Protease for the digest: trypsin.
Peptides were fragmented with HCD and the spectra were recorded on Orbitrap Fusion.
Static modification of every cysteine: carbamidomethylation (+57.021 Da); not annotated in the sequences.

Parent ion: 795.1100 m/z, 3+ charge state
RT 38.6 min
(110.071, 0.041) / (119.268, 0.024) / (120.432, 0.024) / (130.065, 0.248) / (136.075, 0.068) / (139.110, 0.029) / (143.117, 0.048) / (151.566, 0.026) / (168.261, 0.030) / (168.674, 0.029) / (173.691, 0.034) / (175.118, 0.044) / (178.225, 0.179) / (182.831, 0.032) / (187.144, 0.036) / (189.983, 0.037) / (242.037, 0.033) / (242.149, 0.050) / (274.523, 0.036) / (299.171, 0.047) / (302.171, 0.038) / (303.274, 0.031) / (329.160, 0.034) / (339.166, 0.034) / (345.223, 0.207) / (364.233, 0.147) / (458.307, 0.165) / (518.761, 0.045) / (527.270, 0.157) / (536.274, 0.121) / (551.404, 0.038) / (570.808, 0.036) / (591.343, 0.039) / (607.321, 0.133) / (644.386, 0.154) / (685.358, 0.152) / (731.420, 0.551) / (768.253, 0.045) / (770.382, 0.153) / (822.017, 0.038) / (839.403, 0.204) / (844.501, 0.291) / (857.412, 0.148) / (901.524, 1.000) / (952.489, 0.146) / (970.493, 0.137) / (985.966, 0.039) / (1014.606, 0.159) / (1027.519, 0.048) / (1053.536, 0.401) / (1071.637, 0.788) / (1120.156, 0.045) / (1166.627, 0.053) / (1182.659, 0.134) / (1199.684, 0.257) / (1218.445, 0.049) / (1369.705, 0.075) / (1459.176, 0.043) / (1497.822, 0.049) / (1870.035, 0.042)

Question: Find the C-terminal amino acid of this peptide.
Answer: Arginine [R].

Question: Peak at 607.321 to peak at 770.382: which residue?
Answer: gap=163.061; residue=tyrosine (Y); residue mass=163.063

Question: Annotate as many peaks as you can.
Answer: 175.118 is y1 +R, 345.223 is y3 +GL, 458.307 is y4 +L, 644.386 is y5 +W, 731.420 is y6 +S, 844.501 is y7 +I, 901.524 is y8 +G, 1014.606 is y9 +L, 1071.637 is y10 +G, 1199.684 is y11 +Q, 364.233 is b3 +ILH, 607.321 is b6 +N[+0.9840]GA, 770.382 is b7 +Y, 857.412 is b8 +S, 970.493 is b9 +L, 1369.705 is b13, 685.358 is b13 2+, 1182.659 is y11-NH3, 591.343 is y11-H2O 2+, 839.403 is b8-H2O, 952.489 is b9-H2O, 1053.536 is b10-H2O, 527.270 is b10-H2O 2+, 1166.627 is b11-H2O, 242.149 is internal LQ, 299.171 is internal LQG, 302.171 is internal SLT, 110.071 is H immonium, 136.075 is Y immonium

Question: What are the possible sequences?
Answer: ILHN[+0.9840]GAYSLTLQGLGISWLGLR
Probability correct: 0.85
Could also be: none close

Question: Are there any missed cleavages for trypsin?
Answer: There are none.

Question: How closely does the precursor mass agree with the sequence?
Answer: Error in ppm: +0.9 (calculated m/z 795.1093).

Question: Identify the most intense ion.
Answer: The annotation at m/z 901.524 is y8, which stands for the last 8 residues (GISWLGLR), charge 1+.